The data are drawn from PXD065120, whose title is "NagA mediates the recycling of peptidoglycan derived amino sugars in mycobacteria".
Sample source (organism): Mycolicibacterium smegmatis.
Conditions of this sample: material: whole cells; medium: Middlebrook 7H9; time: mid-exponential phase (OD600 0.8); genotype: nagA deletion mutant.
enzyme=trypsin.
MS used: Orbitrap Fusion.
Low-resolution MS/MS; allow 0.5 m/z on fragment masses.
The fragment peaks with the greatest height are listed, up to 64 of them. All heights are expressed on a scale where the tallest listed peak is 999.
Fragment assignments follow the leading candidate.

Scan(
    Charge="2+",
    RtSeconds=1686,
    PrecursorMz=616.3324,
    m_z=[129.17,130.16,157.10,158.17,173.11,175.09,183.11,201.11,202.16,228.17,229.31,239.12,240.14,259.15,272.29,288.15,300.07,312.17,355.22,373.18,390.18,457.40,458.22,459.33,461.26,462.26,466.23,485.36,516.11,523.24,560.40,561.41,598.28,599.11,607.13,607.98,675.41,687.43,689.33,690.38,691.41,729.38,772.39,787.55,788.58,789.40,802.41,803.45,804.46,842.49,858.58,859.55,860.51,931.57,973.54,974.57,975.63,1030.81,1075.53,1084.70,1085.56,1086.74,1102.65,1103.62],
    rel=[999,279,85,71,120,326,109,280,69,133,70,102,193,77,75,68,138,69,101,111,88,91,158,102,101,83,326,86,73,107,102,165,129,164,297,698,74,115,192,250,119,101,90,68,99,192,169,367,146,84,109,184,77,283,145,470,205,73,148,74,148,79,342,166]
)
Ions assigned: a1 (129.17), y1-H2O (157.10), y1 (175.09), b2 (228.17), y2-NH3 (272.29), y3-NH3 (373.18), y3 (390.18), a4 (457.40), b4 or y4-H2O (485.36), b5 (598.28), b6 (729.38), b7 (842.49), y9 (1075.53)
Proposed peptide: RAQELMLTNR - near certain, 99%
Modifications: none
Formula: C50H90N18O16S
Explained intensity: 23%
Protein's organism: Mycolicibacterium smegmatis
Measured neutral mass: 1230.650 Da
Stretches of unproven order: Q3-L5, T8-N9